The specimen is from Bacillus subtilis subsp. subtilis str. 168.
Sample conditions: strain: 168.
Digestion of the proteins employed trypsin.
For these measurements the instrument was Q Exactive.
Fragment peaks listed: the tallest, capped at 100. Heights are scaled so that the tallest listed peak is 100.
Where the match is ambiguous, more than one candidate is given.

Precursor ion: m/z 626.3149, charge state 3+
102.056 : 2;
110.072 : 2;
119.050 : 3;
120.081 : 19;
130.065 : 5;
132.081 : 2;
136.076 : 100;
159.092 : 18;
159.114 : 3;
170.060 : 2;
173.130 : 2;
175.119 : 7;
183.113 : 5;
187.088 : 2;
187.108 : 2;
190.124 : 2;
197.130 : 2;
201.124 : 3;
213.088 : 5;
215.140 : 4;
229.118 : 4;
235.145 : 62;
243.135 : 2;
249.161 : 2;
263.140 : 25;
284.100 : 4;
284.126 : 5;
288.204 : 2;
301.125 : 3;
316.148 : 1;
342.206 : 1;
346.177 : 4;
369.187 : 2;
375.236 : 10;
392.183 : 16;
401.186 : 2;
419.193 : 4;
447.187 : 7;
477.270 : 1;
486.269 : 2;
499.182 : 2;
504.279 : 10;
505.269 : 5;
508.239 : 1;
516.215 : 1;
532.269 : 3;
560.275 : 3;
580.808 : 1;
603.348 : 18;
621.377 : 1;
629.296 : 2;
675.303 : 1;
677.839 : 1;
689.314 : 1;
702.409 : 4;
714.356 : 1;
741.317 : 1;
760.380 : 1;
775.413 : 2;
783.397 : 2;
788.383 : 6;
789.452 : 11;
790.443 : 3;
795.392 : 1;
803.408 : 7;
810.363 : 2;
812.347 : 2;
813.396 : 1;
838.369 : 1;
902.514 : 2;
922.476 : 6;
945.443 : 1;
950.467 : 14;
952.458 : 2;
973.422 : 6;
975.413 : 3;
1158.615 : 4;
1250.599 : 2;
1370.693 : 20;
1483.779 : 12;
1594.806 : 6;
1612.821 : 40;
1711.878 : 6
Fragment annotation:
  175.119 y1 +R
  288.204 y2 +L
  375.236 y3 +S
  504.279 y4 +E
  603.348 y5 +V
  702.409 y6 +V
  789.452 y7 +S
  263.140 b2 +YV
  392.183 b3 +E
  505.269 b4 +L
  812.347 b7 +PD[Cation:Al]A
  975.413 b8 +Y
  486.269 y4-H2O
  677.839 y12-H2O²⁺
  235.145 a2
  477.270 a4
  159.114 int SV-CO
  173.130 int IS-CO
  183.113 int IS-H2O
  187.108 int SV
  201.124 int IS
  215.140 int EL-CO
  229.118 int VE
  243.135 int EL
  102.056 Imm-E
  136.076 Imm-Y
Rank 1: YVELPDAYISVVESLR + an aluminium ion in place of three protons (+23.958 Da) (site open)
Certainty: probable, 90%
Protein: CTP synthase (pyrG, P13242); Protein positions: 299-314; Organism: Bacillus subtilis; Observed mass: 1875.923 Da